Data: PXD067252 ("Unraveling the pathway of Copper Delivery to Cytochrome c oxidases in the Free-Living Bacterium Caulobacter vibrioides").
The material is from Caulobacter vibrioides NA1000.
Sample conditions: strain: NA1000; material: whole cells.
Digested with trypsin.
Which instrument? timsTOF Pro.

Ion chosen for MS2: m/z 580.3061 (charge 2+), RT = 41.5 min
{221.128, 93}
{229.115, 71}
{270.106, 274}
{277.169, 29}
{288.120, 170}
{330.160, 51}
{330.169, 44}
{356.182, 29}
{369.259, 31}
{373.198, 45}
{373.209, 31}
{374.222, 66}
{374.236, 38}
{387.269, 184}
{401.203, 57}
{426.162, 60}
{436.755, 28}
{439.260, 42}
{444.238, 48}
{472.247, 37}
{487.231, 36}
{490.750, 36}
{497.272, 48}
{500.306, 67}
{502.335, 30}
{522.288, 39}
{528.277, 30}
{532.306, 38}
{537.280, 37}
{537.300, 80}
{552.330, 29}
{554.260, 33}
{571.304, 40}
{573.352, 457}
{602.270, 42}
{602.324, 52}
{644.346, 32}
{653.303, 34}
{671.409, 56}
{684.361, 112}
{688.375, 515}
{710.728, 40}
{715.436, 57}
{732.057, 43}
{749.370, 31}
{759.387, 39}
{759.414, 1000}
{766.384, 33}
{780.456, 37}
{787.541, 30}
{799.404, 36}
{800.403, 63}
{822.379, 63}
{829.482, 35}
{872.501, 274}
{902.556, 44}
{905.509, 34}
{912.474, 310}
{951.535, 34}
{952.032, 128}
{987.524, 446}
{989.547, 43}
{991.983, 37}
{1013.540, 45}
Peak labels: 387.269 y3+ | 573.352 y4+ | 688.375 y5+ | 759.414 y6+ | 872.501 y7+ | 436.755 y7++ | 987.524 y8+ | 288.120 b3+ | 401.203 b4+ | 472.247 b5+ | 369.259 y3-H2O+ | 270.106 b3-H2O+ | 373.209 a4+ | 571.304 prec-H2O++ | 330.169 int TDL
Interpretation: ATDLADWLVR
Estimated probability: 99%
Mods: none | Chemical formula: C52H82N14O16 | Mass error: -4.9 ppm | Share of listed intensity explained: 58% | Bonds covered: 6 of 9 | Protein's organism: Caulobacter vibrioides | Measured neutral mass: 1158.598 Da